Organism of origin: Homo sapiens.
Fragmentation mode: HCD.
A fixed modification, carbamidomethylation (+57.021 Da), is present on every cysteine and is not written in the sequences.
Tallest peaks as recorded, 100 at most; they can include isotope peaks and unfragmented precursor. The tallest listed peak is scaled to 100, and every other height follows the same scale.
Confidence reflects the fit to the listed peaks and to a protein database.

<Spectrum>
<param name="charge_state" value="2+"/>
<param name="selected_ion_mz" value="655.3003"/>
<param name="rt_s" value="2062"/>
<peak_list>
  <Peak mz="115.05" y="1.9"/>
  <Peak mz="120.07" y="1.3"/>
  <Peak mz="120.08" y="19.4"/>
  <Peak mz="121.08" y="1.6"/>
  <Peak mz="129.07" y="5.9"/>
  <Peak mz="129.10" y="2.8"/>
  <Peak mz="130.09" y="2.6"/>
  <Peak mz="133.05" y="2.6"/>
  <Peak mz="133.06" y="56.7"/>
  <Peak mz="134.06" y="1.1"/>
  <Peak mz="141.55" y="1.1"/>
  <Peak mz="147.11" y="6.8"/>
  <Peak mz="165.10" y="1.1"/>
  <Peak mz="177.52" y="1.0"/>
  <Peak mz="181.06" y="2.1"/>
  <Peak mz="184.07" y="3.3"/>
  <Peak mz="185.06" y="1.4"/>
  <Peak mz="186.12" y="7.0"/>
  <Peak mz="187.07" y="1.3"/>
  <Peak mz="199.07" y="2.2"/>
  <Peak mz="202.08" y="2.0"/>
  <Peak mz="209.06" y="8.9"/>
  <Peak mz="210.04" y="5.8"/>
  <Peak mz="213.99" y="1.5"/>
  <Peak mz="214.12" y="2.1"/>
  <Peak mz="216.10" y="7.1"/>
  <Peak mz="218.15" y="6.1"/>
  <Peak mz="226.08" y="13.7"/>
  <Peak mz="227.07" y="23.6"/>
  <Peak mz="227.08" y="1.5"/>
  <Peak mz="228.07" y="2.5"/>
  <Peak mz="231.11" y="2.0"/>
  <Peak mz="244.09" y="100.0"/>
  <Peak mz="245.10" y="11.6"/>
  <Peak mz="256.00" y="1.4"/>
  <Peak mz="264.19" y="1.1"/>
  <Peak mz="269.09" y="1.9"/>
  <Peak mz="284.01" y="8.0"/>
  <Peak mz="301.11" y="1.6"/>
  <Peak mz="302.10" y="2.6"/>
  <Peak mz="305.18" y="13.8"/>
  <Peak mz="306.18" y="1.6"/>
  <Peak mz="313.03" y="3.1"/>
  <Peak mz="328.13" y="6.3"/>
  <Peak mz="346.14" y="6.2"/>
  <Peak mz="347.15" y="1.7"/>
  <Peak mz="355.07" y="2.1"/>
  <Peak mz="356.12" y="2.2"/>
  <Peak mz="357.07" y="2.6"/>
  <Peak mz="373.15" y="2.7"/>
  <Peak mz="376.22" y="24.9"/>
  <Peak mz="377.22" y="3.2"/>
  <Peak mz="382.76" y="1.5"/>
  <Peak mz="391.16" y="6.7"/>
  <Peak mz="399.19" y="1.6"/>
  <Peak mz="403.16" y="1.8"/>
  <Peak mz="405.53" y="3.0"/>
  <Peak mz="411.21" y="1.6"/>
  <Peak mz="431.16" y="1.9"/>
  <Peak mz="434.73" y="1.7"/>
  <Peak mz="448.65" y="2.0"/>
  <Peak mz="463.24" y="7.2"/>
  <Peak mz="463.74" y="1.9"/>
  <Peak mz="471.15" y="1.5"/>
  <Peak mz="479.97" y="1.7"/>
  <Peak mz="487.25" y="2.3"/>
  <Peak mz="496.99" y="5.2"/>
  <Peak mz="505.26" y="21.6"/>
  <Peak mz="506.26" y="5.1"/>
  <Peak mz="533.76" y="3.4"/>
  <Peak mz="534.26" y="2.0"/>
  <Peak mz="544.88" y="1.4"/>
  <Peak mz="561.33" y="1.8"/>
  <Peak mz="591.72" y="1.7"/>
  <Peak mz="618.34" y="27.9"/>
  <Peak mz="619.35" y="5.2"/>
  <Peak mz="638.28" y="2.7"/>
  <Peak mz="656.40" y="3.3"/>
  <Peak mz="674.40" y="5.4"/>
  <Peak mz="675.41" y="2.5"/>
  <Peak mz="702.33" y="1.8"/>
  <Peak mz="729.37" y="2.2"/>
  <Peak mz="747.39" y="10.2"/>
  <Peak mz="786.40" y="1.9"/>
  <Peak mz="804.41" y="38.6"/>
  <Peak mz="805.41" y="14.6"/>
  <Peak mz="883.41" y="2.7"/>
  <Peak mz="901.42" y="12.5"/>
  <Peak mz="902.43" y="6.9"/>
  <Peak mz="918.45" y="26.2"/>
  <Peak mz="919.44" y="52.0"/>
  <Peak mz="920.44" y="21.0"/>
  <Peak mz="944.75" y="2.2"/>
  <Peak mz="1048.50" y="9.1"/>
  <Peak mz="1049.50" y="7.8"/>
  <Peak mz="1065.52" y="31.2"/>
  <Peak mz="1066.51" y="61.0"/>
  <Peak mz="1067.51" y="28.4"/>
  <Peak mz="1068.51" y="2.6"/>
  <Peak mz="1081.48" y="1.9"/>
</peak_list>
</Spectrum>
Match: DQFN(deam)GELEASAK
Reliability: firm, 99%
Modified residues: deamidation on N4
Calculated monoisotopic mass: 1308.5834 Da
Explained intensity: 69%
Backbone bonds with an ion: 10 of 11
Species: Homo sapiens
Precursor neutral mass: 1308.586 Da
Peak identities: 120.08 [immonium F], 121.08 [immonium F isotope], 129.10 [y1-H2O], 130.09 [y1-NH3], 147.11 [y1], 187.07 [GE internal], 216.10 [a2], 218.15 [y2], 226.08 [b2-H2O], 227.07 [b2-NH3], 227.08 [b2-H2O isotope], 228.07 [b2-NH3 isotope], 244.09 [b2], 245.10 [b2 isotope], 302.10 [N(deam)GE internal], 305.18 [y3], 306.18 [y3 isotope], 373.15 [b3-H2O], 376.22 [y4], 377.22 [y4 isotope], 391.16 [b3], 487.25 [y5-H2O], 505.26 [y5], 506.26 [y5 isotope], 533.76 [y10^2+], 534.26 [y10^2+ isotope], 618.34 [y6], 619.35 [y6 isotope], 729.37 [y7-H2O], 747.39 [y7], 786.40 [y8-H2O], 804.41 [y8], 805.41 [y8 isotope], 901.42 [y9-H2O], 902.43 [y9-H2O isotope], 919.44 [y9], 920.44 [y9 isotope], 1048.50 [y10-H2O], 1049.50 [y10-H2O isotope], 1066.51 [y10], 1067.51 [y10 isotope], 1068.51 [y10 2nd isotope]